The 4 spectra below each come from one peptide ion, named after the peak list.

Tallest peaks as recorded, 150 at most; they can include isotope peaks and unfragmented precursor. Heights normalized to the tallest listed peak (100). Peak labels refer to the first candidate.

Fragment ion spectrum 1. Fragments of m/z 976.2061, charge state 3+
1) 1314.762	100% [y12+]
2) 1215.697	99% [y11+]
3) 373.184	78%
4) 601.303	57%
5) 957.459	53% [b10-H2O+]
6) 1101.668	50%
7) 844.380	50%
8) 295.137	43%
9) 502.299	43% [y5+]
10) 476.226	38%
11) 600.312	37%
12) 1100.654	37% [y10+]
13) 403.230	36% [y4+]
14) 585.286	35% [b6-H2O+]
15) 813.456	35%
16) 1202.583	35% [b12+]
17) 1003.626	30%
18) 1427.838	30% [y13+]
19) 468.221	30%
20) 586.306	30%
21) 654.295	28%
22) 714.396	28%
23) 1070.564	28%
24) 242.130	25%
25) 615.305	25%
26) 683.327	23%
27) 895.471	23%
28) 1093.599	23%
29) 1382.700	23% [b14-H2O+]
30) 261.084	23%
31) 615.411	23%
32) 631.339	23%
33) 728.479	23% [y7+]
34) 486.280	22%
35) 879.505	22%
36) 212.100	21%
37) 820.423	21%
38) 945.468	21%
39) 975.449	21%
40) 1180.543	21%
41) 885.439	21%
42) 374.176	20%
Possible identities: {"AMEGTIDGSLINPTVIVDPFQILVAANK": "fairly high"}

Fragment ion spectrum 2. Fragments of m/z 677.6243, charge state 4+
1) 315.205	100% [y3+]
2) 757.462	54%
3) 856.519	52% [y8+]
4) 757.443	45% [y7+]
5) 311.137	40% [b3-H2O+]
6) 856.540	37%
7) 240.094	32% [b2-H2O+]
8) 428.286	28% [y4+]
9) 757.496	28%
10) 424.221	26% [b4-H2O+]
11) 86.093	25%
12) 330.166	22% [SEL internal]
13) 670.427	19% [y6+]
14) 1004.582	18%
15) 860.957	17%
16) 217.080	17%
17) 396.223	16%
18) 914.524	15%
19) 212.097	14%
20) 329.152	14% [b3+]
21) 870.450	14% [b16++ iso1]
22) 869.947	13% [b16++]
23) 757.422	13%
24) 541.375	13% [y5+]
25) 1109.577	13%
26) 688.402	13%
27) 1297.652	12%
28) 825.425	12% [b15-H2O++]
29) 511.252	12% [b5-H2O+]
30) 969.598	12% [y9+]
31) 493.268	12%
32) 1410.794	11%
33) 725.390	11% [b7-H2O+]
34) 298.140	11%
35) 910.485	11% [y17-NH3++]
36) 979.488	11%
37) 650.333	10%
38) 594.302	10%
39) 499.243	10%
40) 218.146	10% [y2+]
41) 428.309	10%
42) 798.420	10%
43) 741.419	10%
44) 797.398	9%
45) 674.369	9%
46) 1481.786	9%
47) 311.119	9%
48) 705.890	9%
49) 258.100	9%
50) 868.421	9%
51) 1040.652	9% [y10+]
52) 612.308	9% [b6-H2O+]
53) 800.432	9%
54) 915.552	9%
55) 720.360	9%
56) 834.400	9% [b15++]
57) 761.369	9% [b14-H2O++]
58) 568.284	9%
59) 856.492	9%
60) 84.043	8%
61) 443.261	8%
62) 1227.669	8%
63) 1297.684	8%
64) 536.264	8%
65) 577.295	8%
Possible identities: {"EQALSTLQLEHTSTQALVSELLPAK": "fairly high"}

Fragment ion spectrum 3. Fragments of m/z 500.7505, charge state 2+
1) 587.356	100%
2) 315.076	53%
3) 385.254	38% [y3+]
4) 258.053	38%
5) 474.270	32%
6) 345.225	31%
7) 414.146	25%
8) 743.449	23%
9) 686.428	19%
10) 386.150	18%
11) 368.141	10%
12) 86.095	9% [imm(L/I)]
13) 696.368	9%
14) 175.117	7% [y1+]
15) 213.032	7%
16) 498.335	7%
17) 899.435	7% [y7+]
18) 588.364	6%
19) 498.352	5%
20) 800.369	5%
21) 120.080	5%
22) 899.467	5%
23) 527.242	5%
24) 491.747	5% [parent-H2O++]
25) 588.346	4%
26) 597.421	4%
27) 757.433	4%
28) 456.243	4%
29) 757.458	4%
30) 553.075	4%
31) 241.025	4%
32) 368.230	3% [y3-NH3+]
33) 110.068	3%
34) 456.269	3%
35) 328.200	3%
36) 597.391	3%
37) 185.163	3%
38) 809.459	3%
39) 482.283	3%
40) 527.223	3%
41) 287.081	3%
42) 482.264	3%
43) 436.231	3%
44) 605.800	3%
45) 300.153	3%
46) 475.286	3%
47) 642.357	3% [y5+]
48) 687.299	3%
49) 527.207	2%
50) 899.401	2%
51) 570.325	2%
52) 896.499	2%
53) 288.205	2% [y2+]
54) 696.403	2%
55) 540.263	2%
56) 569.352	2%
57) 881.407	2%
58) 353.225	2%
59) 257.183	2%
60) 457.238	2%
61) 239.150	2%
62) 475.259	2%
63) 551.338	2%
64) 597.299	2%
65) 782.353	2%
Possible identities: {"TC(+57.02)PQEPLR": "fairly high"}

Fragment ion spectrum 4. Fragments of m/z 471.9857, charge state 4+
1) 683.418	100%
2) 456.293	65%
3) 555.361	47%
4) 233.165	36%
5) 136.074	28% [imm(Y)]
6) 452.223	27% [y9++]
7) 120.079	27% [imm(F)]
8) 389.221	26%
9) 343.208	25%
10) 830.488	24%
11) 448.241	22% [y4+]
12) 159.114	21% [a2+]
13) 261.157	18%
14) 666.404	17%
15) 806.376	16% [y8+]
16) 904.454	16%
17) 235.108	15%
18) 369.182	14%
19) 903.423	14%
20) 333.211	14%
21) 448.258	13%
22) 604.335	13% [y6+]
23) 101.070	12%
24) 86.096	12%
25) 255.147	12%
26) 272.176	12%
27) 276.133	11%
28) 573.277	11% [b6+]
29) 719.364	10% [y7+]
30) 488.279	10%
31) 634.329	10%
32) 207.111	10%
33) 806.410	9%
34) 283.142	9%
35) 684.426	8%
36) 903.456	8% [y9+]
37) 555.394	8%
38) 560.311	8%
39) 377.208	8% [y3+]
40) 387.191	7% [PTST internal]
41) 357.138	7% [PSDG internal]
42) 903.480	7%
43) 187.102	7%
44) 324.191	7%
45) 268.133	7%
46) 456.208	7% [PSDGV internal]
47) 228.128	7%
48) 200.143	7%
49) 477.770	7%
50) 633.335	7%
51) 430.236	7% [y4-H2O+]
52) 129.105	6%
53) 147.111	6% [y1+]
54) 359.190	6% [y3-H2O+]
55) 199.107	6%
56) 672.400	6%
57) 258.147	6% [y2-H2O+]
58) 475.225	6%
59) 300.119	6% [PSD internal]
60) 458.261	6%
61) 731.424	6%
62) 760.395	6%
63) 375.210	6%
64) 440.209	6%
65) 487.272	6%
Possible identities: {"SVPTSTVFYPSDGVATEK": "fairly high"}

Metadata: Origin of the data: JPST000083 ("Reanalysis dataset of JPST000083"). Source organism: Homo sapiens. Deep proteome profiling of a human induced pluripotent stem cell line by single-shot LC-MS/MS on a two-meter monolithic silica C18 capillary column without prefractionation. there are no experimental groups. iPSC protein digest analysed without prefractionation on a two-meter monolithic silica C18 capillary column coupled to a TripleTOF 5600; data searched with ProteinPilot, X!Tandem and Comet against UniProt/Swiss-Prot human. Cleaved with trypsin. The experiment used TripleTOF 5600 as its mass spectrometer.